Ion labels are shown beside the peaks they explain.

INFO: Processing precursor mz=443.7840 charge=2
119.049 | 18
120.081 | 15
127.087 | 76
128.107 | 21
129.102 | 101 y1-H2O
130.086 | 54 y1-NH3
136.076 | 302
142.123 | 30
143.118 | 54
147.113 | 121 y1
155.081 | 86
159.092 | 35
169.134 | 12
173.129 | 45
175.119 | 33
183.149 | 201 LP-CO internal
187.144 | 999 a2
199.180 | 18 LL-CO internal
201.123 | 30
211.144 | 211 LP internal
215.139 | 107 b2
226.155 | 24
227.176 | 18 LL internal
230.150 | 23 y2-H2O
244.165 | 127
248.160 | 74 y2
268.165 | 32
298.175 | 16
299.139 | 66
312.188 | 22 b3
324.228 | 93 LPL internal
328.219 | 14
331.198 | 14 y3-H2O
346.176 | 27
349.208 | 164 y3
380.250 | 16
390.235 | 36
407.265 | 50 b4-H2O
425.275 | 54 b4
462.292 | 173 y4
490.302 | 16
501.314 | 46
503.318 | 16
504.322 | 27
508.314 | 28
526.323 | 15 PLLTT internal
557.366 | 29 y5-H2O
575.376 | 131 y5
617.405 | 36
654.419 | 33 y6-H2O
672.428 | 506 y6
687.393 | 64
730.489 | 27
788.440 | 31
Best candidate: TLPLLTTK
Estimated confidence: confident, 99%
PTMs: none; Chemical formula: C41H75N9O12; Theoretical neutral mass: 885.5535 Da; Precursor error: -0.1 ppm; Bonds covered: 6 of 7; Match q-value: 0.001

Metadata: The study's record names Spodoptera frugiperda and Trichoplusia ni. Recorded for this sample: strain: Sf21; material: cells; extract: tryptic peptides, high pH reversed-phase prefractionated; method: MaxQuant Andromeda peak list, HCD FTMS. Protein digestion was performed with trypsin. Fragment peaks have been charge-reduced to 1+ wherever their charge could be determined.